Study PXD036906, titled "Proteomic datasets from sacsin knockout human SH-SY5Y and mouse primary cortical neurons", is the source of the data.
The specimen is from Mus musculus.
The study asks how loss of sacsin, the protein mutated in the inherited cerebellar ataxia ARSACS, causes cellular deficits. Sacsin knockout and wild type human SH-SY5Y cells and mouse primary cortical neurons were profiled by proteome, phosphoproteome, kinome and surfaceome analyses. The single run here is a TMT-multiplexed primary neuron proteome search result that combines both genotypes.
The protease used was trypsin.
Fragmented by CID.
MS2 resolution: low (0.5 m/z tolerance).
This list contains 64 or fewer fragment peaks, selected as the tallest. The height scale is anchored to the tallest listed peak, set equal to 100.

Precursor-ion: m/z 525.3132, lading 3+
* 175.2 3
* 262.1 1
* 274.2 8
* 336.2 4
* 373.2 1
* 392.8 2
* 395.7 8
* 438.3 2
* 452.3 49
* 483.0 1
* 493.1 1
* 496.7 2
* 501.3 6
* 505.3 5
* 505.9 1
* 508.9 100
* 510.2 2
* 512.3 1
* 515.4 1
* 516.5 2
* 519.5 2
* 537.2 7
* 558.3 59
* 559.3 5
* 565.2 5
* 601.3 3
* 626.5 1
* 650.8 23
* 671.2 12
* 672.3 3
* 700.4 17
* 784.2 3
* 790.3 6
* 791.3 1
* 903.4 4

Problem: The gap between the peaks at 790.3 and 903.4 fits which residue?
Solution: The spacing comes out at 113.1. That corresponds to leucine or isoleucine (L/I), residue mass 113.1.

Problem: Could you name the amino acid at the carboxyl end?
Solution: Arginine, R.

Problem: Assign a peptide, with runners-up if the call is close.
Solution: (+229.16)-TSFPQILGQVVR
Match probability: 99%
Other contenders: -

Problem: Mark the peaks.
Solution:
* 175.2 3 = y1
* 262.1 1 = unassigned
* 274.2 8 = y2
* 336.2 4 = y6++
* 373.2 1 = unassigned
* 392.8 2 = y7++
* 395.7 8 = unassigned
* 438.3 2 = unassigned
* 452.3 49 = b6++
* 483.0 1 = unassigned
* 493.1 1 = unassigned
* 496.7 2 = unassigned
* 501.3 6 = y4
* 505.3 5 = y9++
* 505.9 1 = unassigned
* 508.9 100 = b7++
* 510.2 2 = unassigned
* 512.3 1 = unassigned
* 515.4 1 = unassigned
* 516.5 2 = unassigned
* 519.5 2 = parent-H2O+++
* 537.2 7 = unassigned
* 558.3 59 = y5
* 559.3 5 = y5 13C
* 565.2 5 = b3
* 601.3 3 = b9++
* 626.5 1 = unassigned
* 650.8 23 = b10++
* 671.2 12 = y6
* 672.3 3 = y6 13C
* 700.4 17 = b11++
* 784.2 3 = y7
* 790.3 6 = b5
* 791.3 1 = b5 13C
* 903.4 4 = b6

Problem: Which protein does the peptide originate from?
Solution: GPI inositol-deacylase (Pgap1, Q3UUQ7), residues 581 to 592.

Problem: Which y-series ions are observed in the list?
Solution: y1, y2, y4, y5, y6, y7 and y9.

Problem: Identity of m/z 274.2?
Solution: m/z: 274.2 | Ion: y2 | Description: the last 2 residues (VR), charge 1+